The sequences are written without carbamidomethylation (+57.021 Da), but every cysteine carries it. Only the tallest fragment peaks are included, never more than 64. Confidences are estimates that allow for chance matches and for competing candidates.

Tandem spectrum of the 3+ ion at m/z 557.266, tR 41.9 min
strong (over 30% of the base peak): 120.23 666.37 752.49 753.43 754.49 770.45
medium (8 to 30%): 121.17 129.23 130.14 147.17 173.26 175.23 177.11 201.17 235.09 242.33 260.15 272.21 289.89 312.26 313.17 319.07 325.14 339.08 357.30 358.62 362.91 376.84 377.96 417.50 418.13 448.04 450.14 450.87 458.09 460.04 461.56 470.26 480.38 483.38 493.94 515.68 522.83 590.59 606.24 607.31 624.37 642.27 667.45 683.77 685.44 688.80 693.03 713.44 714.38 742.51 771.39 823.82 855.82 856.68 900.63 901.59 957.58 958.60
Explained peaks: 147.17 [y1]; 260.15 [y2]; 480.38 [y4]; 666.37 [y6]; 753.43 [y7]; 900.63 [y8]; 957.58 [y9]; 742.51 [y14^2]; 642.27 [b6]; 713.44 [b7]; 357.30 [b7^2]; 770.45 [b8]; 624.37 [b13^2 or b6-18]; 120.23 [Imm-F]; 667.45 [y6 13C]; 714.38 [b7 13C]; 754.49 [y7 13C]; 771.39 [b8 13C]; 901.59 [y8 13C]
Candidates:
  EGRDPSAGFSGEGYLK [confident]
Mods: none
Chemical formula: C72H108N20O26
Calculated mass: 1668.7744 Da
Share of listed intensity explained: 50%
Backbone bonds with an ion: 9 of 15
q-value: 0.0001
From protein: Uncharacterized protein (KEC54_25970, A0AAX3WN56)
Neutral mass: 1668.776 Da
Order taken from the database: E1-G2, R3-S6, G11-E12, G13-Y14

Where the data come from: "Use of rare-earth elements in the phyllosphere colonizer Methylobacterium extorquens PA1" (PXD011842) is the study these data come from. The sample material stems from Methylorubrum extorquens PA1. Experimental condition: strain: PA1; material: bacterial cells. The digestion used trypsin. Instrument = Orbitrap Fusion; fragmentation = HCD. Fragment tolerance: 0.5 m/z.